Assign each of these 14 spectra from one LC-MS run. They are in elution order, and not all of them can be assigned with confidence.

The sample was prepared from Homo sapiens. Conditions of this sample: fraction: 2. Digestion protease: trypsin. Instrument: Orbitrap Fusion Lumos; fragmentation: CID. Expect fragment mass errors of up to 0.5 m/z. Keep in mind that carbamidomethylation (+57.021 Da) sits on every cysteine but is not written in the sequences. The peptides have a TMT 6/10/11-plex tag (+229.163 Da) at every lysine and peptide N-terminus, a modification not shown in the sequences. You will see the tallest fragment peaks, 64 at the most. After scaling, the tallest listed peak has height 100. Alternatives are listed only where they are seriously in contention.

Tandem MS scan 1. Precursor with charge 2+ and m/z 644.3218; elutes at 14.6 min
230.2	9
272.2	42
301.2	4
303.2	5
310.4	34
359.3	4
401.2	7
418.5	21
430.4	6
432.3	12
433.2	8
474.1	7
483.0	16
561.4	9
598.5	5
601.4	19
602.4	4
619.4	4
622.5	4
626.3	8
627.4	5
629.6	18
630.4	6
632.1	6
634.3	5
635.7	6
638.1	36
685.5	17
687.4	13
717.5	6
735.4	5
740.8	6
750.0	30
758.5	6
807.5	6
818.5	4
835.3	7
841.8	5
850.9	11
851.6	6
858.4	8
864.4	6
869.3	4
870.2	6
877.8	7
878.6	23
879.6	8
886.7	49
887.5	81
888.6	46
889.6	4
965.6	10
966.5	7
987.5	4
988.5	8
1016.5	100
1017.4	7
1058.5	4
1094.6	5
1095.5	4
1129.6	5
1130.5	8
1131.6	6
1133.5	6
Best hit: AEQEAEEPR, near certain, 99%
Peak annotations: y2 at 272.2 | y3 at 401.2 | y5 at 601.4 | y7 at 858.4 | y8 at 987.5 | b1 at 301.2 | b2 at 430.4 | b4 at 687.4 | b5 at 758.5 | b6 at 887.5 | b7 at 1016.5 | a7 at 988.5 | y5 isotope at 602.4 | b6 isotope at 888.6 | b7 isotope at 1017.4

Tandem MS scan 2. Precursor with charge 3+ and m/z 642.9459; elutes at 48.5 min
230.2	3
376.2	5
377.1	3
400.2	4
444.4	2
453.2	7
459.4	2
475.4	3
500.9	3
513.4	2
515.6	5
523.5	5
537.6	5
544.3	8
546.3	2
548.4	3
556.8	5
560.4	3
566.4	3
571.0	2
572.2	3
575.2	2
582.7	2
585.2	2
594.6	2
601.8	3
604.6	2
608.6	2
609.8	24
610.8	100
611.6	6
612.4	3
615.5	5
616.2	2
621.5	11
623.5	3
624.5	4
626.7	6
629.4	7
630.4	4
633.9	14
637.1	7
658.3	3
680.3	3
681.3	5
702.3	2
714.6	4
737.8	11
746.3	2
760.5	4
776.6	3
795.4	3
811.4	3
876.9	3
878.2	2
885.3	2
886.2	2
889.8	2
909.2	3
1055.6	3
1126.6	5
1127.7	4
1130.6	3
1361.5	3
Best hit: VAEEDEDDDGGIM[Oxidation]MR, likely, 75%; else VAEEDEDDDGGIMM[Oxidation]R, long shot, 15%
The peaks do not settle the modification site.
Peak annotations (first sequence): y3 at 453.2 | y5 at 623.5 | y6 at 680.3 | y7 at 795.4 | y9^2 at 513.4 | b2 at 400.2 | b4 at 658.3 | b11 at 1361.5 | b11^2 at 681.3 | b12^2 at 737.8 | b13^2 at 811.4 | b14^2 at 876.9

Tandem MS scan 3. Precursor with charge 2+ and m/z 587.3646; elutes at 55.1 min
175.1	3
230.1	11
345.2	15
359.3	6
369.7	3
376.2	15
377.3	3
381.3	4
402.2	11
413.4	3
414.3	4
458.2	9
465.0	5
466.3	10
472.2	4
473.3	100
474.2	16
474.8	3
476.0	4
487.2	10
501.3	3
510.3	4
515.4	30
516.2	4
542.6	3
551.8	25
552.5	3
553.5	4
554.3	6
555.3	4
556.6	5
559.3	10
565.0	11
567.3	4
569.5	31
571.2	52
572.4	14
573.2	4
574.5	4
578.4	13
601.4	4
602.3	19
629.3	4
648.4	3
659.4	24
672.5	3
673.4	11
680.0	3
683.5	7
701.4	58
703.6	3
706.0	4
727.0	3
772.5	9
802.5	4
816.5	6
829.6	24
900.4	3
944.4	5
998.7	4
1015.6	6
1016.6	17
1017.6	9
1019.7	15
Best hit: DGLSVPK, near certain, 99%
Peak annotations: y1 at 376.2 | y2 at 473.3 | y3 at 572.4 | y4 at 659.4 | y5 at 772.5 | y6 at 829.6 | b1 at 345.2 | b2 at 402.2 | b3 at 515.4 | b4 at 602.3 | b5 at 701.4 | y1-17 at 359.3 | y3-18 at 554.3 | b5-18 at 683.5 | a3 at 487.2 | a5 at 673.4 | parent-18^2 at 578.4 | y1 isotope at 377.3 | y2 isotope at 474.2 | b3 isotope at 516.2 | y3 isotope at 573.2

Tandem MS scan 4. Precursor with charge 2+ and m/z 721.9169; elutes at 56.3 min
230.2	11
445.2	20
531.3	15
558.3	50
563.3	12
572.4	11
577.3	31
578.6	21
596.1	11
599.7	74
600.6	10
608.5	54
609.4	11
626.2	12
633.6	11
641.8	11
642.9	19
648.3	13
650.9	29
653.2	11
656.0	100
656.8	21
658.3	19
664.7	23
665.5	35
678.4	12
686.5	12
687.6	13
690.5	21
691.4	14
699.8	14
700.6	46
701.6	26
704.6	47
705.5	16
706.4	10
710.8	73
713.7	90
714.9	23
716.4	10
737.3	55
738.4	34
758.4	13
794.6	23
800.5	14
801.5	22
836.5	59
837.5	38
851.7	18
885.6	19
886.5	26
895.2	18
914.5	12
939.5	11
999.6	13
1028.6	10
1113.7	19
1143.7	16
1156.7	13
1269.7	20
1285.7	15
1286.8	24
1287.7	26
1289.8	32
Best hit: TNIQNLNQLR, very likely, 90%
Peak annotations: y7 at 885.6 | b2 at 445.2 | b3 at 558.3 | b4 at 686.5 | b5 at 800.5 | a4 at 658.3 | parent-17^2 at 713.7

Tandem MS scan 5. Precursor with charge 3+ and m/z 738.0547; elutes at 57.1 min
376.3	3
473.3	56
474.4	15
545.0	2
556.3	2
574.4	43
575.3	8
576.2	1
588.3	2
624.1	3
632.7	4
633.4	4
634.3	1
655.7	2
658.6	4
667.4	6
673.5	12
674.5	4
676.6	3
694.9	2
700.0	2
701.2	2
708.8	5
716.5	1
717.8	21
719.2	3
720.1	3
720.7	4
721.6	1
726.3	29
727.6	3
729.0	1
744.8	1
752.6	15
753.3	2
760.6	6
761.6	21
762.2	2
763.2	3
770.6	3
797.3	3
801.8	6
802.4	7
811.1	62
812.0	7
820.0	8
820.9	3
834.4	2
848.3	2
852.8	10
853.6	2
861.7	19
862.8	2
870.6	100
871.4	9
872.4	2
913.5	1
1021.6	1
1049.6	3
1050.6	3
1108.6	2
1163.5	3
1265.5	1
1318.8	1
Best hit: VTASMDSGAGGTSTSVTPK, near certain, 99%
Peak annotations: y1 at 376.3 | y2 at 473.3 | y3 at 574.4 | y4 at 673.5 | y5 at 760.6 | b6 at 834.4 | b11 at 1163.5 | b13^2 at 676.6 | b15^2 at 770.6 | b16^2 at 820.0 | b17^2 at 870.6 | y3-18 at 556.3 | b13-18^2 at 667.4 | b14-18^2 at 717.8 | b15-18^2 at 761.6 | b16-18^2 at 811.1 | y6 or b17-18^2 at 861.7 | y2 isotope at 474.4 | y3 isotope at 575.3 | y4 isotope at 674.5

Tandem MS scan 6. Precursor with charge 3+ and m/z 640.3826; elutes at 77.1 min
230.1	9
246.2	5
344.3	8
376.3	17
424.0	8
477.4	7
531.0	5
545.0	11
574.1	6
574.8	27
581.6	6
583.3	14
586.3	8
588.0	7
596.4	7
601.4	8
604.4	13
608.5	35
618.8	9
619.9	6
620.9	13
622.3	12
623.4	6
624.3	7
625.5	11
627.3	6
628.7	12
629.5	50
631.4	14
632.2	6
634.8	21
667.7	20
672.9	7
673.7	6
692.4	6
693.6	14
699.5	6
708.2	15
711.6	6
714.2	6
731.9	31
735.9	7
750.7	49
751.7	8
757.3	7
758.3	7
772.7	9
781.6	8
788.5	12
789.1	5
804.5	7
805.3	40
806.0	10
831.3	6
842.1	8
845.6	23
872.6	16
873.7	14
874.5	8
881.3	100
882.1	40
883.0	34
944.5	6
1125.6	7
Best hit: NIENMLQNKK, very likely, 90%
Peak annotations: y1 at 376.3 | y5^2 at 545.0 | y7^2 at 667.7 | y8^2 at 731.9 | y9^2 at 788.5 | b1 at 344.3 | b3 at 586.3 | b5 at 831.3 | b6 at 944.5 | b9^2 at 772.7

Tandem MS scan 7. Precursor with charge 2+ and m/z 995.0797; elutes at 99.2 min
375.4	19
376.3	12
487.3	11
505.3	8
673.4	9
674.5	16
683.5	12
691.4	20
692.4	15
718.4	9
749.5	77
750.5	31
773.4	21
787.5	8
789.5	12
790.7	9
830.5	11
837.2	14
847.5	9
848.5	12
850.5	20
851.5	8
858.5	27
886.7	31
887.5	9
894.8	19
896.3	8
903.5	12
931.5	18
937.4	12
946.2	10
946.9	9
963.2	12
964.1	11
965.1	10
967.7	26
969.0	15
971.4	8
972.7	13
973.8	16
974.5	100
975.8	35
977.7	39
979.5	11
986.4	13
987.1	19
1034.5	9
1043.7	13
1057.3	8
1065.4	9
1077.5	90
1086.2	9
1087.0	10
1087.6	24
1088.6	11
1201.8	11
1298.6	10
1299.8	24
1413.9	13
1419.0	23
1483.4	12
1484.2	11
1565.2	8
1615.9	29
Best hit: FSINPNGQIATLQK, very likely, 90%
Peak annotations: y4 at 718.4 | y5 at 789.5 | y9 at 1201.8 | y10 at 1298.6 | b4 at 691.4 | y2-17 at 487.3 | b4-18 at 673.4 | b4-17 at 674.5 | y8 or b8 at 1087.6 | parent-18^2 at 986.4

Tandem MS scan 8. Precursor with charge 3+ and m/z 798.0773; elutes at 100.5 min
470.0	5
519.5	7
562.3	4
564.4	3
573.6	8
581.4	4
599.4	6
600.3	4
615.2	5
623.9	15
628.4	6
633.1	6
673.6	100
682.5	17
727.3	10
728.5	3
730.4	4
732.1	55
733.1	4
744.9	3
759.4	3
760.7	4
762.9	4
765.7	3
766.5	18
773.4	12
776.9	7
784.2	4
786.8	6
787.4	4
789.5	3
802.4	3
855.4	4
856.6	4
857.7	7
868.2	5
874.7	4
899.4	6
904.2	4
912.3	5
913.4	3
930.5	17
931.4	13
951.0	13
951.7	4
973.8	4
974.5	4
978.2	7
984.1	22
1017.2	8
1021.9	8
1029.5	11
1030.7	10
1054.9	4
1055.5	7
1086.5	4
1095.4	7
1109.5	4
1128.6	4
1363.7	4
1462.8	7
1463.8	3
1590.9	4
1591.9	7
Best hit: QLSLGQGSYTVVQPGDSLEQG, very likely, 90%
Peak annotations: y8 at 802.4 | y9 at 930.5 | y10 at 1029.5 | y11 at 1128.6 | b10^2 at 633.1 | b11 at 1363.7 | b11^2 at 682.5 | b12 at 1462.8 | b12^2 at 732.1 | b13 at 1590.9 | y9-18 at 912.3 | b10-18^2 at 623.9 | b11-18^2 at 673.6 | b12 isotope at 1463.8

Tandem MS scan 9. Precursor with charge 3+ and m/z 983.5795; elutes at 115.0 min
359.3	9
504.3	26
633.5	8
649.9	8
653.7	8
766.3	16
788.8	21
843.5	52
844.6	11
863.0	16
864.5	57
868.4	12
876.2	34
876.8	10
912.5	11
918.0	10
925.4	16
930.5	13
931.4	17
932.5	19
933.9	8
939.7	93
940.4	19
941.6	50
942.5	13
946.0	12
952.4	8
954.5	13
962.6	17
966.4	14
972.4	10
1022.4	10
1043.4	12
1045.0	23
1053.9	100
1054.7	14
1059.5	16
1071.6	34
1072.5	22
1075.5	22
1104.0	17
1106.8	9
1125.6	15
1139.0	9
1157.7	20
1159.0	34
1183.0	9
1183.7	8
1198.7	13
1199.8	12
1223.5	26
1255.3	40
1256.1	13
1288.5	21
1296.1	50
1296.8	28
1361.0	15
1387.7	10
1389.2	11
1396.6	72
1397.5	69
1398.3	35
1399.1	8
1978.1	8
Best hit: EPEKEIRPALELLEPIEQK, near certain, 99%
Peak annotations: y2 at 504.3 | y3 at 633.5 | y5 at 843.5 | y6 at 972.4 | y8 at 1198.7 | y14^2 at 939.7 | y16^2 at 1183.0 | y18^2 at 1296.1 | y18^3 at 864.5 | b5 at 1071.6 | b11^2 at 876.2 | b12^2 at 932.5 | b14^2 at 1053.9 | b16^2 at 1159.0 | b17^2 at 1223.5 | y6-18 at 954.5 | y14-18^2 at 930.5 | b1 or y1-17 at 359.3 | y5 isotope at 844.6 | b5 isotope at 1072.5 | y8 isotope at 1199.8

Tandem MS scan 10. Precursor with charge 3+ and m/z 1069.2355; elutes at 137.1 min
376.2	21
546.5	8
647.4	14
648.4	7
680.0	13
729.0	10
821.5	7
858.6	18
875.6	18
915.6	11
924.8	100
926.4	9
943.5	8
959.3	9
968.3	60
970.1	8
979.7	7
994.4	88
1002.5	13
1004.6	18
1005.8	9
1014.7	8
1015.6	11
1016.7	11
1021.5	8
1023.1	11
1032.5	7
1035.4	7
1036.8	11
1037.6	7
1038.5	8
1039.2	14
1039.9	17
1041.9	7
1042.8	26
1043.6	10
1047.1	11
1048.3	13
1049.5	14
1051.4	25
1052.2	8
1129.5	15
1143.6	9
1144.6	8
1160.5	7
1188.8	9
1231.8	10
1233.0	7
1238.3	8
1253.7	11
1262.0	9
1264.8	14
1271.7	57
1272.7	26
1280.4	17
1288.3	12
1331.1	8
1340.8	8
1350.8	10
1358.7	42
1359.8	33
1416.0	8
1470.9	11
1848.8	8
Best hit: ASDVLLDVTQSPGDGSGLM[Oxidation]LEEVTGLK, very likely, 90%
Peak annotations: y1 at 376.2 | y3 at 546.5 | y4 at 647.4 | y6 at 875.6 | y7 at 1004.6 | y9 at 1264.8 | y16^2 at 924.8 | y17^2 at 968.3 | b7 at 943.5 | b8 at 1042.8 | b9 at 1143.6 | b10 at 1271.7 | b11 at 1358.7 | b11^2 at 680.0 | b23^2 at 1280.4 | b24^2 at 1331.1 | b26^2 at 1416.0 | y6-17 at 858.6 | y18-18^2 at 1023.1 | b10-18 at 1253.7 | b11-18 at 1340.8 | a8 at 1014.7 | y4 isotope at 648.4 | y7 isotope at 1005.8 | b8 isotope at 1043.6 | b9 isotope at 1144.6 | b10 isotope at 1272.7 | b11 isotope at 1359.8

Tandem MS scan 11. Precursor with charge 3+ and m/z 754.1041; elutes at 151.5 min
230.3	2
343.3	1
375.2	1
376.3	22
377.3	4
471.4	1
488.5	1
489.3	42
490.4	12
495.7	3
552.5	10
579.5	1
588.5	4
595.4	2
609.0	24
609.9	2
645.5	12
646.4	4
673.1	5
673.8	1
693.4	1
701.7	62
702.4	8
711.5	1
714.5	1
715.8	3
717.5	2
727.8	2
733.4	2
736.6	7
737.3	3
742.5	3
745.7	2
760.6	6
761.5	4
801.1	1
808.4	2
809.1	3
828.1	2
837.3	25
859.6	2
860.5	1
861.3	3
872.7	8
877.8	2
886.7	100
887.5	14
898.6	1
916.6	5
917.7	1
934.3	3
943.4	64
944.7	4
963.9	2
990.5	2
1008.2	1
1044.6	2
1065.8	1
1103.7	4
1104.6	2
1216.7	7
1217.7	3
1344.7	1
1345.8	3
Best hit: LQGSVM[Oxidation]ELLQGVDGVIK, near certain, 99%
Peak annotations: y1 at 376.3 | y2 at 489.3 | y3 at 588.5 | y4 at 645.5 | y5 at 760.6 | y7 at 916.6 | b5 at 714.5 | b7 at 990.5 | b8 at 1103.7 | b8^2 at 552.5 | b9 at 1216.7 | b9^2 at 609.0 | b10 at 1344.7 | b10^2 at 673.1 | b11^2 at 701.7 | b14^2 at 837.3 | b15^2 at 886.7 | b16^2 at 943.4 | y5-18 at 742.5 | y15-17^2 at 887.5 | b14-18^2 at 828.1 | y1 isotope at 377.3 | y2 isotope at 490.4 | y4 isotope at 646.4 | y7 isotope at 917.7 | b8 isotope at 1104.6 | b9 isotope at 1217.7

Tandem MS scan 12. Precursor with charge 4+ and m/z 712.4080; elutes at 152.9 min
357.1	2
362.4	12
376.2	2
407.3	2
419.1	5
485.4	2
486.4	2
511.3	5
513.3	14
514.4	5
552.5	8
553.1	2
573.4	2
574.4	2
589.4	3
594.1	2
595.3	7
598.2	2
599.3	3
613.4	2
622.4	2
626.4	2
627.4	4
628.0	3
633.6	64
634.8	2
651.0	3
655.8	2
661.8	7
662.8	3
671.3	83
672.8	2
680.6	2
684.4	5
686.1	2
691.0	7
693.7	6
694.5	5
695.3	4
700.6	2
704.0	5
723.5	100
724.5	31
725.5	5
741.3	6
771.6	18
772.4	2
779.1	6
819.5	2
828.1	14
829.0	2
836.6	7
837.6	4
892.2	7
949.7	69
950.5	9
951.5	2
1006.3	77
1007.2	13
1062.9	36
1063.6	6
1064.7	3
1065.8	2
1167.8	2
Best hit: LQEGRPEFGGLQLQDLLPLPLQR, near certain, 99%
Peak annotations: y4 at 513.3 | y5 at 626.4 | y6 at 723.5 | y6^2 at 362.4 | y7 at 836.6 | b10^2 at 651.0 | b12^2 at 771.6 | b13^2 at 828.1 | b14^2 at 892.2 | b16^2 at 1006.3 | b17^2 at 1062.9 | b19^2 at 1167.8 | y8 or b15^2 at 949.7 | y4 isotope at 514.4 | y6 isotope at 724.5 | y7 isotope at 837.6

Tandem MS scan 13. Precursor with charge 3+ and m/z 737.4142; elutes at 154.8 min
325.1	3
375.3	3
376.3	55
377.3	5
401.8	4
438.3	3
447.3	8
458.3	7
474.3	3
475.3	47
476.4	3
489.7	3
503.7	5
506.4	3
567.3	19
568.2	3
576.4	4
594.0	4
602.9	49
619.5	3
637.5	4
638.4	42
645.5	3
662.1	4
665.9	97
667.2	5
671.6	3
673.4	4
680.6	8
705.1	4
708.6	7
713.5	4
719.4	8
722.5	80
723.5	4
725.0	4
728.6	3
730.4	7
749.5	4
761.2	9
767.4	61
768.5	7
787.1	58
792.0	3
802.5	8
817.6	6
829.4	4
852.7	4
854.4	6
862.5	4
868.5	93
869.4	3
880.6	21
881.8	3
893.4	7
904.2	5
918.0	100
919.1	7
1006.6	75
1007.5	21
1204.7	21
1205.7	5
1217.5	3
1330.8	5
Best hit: FEINCIPNLIEYVK, near certain, 99%
Peak annotations: y1 at 376.3 | y2 at 475.3 | y3 at 638.4 | y4 at 767.4 | y5 at 880.6 | y8 at 1204.7 | y8^2 at 602.9 | b2 at 506.4 | b3 at 619.5 | b5 at 893.4 | b5^2 at 447.3 | b6 at 1006.6 | b8 at 1217.5 | b9 at 1330.8 | b9^2 at 665.9 | b10^2 at 722.5 | b11^2 at 787.1 | b12^2 at 868.5 | y2-17 at 458.3 | y4-18 at 749.5 | y5-18 at 862.5 | y2 isotope at 476.4 | y4 isotope at 768.5 | b6 isotope at 1007.5 | y8 isotope at 1205.7

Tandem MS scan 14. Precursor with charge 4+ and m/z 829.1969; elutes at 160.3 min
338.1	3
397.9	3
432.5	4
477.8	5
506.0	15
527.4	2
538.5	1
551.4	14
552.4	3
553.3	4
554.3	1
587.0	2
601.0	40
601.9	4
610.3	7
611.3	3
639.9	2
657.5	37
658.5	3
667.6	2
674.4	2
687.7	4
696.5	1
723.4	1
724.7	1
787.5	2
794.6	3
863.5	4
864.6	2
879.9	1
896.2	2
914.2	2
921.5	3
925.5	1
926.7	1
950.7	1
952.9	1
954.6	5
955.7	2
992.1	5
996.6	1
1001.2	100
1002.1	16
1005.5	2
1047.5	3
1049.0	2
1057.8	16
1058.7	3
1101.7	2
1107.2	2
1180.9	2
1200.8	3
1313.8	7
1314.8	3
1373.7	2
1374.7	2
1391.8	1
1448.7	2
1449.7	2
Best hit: LIAPAVCFVIPPTDPEALALADSLGSQYR, near certain, 99%
Peak annotations: y2 at 338.1 | y4 at 553.3 | y5 at 610.3 | y19^2 at 1001.2 | y20^2 at 1057.8 | b3 at 527.4 | b6 at 794.6 | b7 at 954.6 | b8 at 1101.7 | b8^2 at 551.4 | b9 at 1200.8 | b9^2 at 601.0 | b10 at 1313.8 | b10^2 at 657.5 | y19-18^2 at 992.1 | y4 isotope at 554.3 | y5 isotope at 611.3 | b7 isotope at 955.7 | b10 isotope at 1314.8